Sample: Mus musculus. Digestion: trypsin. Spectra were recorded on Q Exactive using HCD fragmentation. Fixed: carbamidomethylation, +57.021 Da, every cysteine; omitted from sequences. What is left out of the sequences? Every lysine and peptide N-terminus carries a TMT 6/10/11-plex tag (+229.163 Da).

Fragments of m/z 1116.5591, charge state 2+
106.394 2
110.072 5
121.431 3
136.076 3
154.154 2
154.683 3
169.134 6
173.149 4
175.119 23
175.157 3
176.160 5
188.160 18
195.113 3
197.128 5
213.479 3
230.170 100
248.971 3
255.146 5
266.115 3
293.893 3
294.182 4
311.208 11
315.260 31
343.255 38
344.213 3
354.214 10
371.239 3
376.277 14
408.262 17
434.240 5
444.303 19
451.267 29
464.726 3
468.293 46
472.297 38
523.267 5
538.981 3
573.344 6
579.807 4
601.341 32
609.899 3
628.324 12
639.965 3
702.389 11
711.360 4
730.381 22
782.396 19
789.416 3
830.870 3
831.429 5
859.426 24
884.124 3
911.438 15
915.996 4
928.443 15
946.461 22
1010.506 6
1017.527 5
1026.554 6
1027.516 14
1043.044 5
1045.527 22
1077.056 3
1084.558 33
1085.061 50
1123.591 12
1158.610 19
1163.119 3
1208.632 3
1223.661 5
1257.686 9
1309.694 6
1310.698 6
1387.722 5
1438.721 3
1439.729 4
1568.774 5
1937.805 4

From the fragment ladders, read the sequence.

Taking the precursor at m/z 1116.5591 with its charge of 2+, we get a neutral mass of 2231.104 Da.

Stepping through the y ions from the C-terminus, beginning from water plus a proton (19.018):
y1 175.119: +156.101 = R
y3 371.239: +196.120 = a gap that could be P + V
y4 468.293: +97.054 = P
y5 628.324: +160.031 = C(+57.02)
Step from the last y ion to MH+: 1603.79 = an open gap

Stepping through the b ions from the N-terminus, beginning from a proton (1.007):
b1 343.255: +342.248 = L/I with the terminal +229.16
b2 472.297: +129.042 = E
b3 601.341: +129.044 = E
b4 730.381: +129.040 = E
b5 859.426: +129.045 = E
b6 946.461: +87.035 = S
b7 1045.527: +99.066 = V
b8 1158.610: +113.083 = L/I
b9 1257.686: +99.076 = V

Joining the ladders at b 1257.686 and y 628.324: 347.11 = an open gap

The steps fix LEEEESVLV(347.11 Da)CP(196.120 Da)R, where a mass stands for residues that they leave open. L = Leu or Ile.

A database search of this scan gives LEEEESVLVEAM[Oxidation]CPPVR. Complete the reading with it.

- EAM[Oxidation]: calculated 347.115, observed 347.11
- PV: calculated 196.121, observed 196.120
The whole peptide comes to 2231.102 Da, against 2231.104 measured.

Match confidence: high, 99%
Fragment assignments:
m/z 169.134: internal-PV-CO
m/z 175.119: y1+
m/z 195.113: internal-PP
m/z 197.128: internal-PV
m/z 230.170: intact tag
m/z 294.182: internal-PPV
m/z 315.260: a1+
m/z 343.255: b1+
m/z 354.214: y3-NH3+
m/z 371.239: y3+
m/z 444.303: a2+
m/z 451.267: y4-NH3+
m/z 468.293: y4+
m/z 472.297: b2+
m/z 573.344: a3+
m/z 601.341: b3+
m/z 628.324: y5+
m/z 702.389: a4+
m/z 711.360: y6-CH4SO+
m/z 730.381: b4+
m/z 782.396: y7-CH4SO+
m/z 831.429: a5+
m/z 859.426: b5+
m/z 911.438: y8-CH4SO+
m/z 928.443: b6-H2O+
m/z 946.461: b6+
m/z 1010.506: y9-CH4SO+
m/z 1017.527: a7+
m/z 1027.516: b7-H2O+
m/z 1045.527: b7+
m/z 1084.558: parent-CH4SO++
m/z 1085.061: parent-CH4SO++ 13C
m/z 1123.591: y10-CH4SO+
m/z 1158.610: b8+
m/z 1257.686: b9+
m/z 1309.694: y12-CH4SO+
m/z 1310.698: y12-CH4SO+ 13C